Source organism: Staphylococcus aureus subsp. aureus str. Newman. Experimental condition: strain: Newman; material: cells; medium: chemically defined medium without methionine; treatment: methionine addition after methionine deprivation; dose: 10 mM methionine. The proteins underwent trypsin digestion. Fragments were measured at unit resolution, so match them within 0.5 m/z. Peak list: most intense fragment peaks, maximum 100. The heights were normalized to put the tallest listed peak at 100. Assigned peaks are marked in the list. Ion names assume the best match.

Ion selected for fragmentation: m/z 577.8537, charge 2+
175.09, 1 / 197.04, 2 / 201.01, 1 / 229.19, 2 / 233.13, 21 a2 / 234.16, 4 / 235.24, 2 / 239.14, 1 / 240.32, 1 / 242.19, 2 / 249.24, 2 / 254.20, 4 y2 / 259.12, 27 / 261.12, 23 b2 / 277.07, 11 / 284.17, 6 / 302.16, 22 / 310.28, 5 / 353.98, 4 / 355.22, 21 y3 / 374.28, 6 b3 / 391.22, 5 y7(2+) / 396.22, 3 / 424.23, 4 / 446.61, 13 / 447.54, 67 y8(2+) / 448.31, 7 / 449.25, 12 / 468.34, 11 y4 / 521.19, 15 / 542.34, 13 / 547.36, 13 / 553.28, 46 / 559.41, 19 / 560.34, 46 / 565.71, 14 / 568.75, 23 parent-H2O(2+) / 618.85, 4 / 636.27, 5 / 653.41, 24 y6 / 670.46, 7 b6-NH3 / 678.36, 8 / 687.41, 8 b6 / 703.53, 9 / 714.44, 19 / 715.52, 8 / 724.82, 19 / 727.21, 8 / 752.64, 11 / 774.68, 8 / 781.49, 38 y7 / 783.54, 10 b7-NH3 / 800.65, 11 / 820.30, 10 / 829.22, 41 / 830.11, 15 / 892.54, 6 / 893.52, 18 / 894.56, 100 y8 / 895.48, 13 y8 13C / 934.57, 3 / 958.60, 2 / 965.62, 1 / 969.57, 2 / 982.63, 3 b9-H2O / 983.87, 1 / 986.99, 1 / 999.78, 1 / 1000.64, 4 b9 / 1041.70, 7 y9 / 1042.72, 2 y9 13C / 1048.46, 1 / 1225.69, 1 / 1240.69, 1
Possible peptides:
1. IFLQNAITVK[Label:13C(6)15N(2)] (confidence 99%)
Chemical formula: C48[13C]6H91N11[15N]2O14 | Monoisotopic mass: 1153.6950 Da | Precursor error: -1.9 ppm | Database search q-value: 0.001 | Organism: Staphylococcus aureus | Neutral mass: 1153.693 Da | Order not fixed by the main ion series: N5-A6